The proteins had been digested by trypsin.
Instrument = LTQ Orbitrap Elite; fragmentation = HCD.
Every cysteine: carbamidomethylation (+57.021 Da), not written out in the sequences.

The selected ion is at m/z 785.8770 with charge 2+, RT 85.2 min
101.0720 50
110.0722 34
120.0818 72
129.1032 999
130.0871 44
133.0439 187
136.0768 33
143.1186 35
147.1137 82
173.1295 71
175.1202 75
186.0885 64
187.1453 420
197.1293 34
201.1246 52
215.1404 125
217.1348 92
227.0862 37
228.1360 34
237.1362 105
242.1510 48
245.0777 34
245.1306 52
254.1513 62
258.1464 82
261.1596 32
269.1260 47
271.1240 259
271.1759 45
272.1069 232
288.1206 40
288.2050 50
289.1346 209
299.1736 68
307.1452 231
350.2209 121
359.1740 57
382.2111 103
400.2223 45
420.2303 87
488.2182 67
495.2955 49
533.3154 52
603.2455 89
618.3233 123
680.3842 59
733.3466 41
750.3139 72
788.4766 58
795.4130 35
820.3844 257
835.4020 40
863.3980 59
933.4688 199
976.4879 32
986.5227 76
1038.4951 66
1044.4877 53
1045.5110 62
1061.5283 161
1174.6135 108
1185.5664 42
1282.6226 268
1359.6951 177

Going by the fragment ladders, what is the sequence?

The precursor ion at m/z 785.8770 carries charge 2+, so its neutral mass is 1569.739 Da.

y ions read from the C-terminal end; the starting point is water plus a proton (19.018):
y1 147.1137: +128.0959 = K
y2 307.1452: +160.0315 = C(+57.02)
y3 420.2303: +113.0851 = L/I
y4 533.3154: +113.0851 = L/I
y5 680.3842: +147.0688 = F
y6 795.4130: +115.0288 = D
y8 1038.4951: +243.0821 = perhaps D + Q, or E + N, or G + W (order unknown)
y9 1185.5664: +147.0713 = F
y10 1282.6226: +97.0562 = P
Last y ion to whole peptide (MH+): 288.12 = perhaps C(+57.02) + K (order unknown)

Together the steps give (288.12 Da)PF(243.0821 Da)DFLLCK, with each open stretch written as its mass. Each L may be isoleucine.

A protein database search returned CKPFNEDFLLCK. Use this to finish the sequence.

- C[Carbamidomethyl]K: calculated 288.126, observed 288.12
- NE: calculated 243.086, observed 243.0821
The peptide's calculated mass is 1569.732 Da.

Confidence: 99%
Matched peaks:
- 147.11: y1
- 307.15: y2
- 420.23: y3
- 533.32: y4
- 680.38: y5
- 795.41: y6
- 1038.50: y8
- 1185.57: y9
- 1282.62: y10
- 289.13: b2
- 129.10: y1-H2O
- 130.09: y1-NH3
- 271.12: b2-H2O
- 272.11: b2-NH3
- 133.04: a1
- 359.17: int. PFN
- 488.22: int. PFNE
- 603.25: int. PFNED
- 750.31: int. PFNEDF
- 120.08: imm. F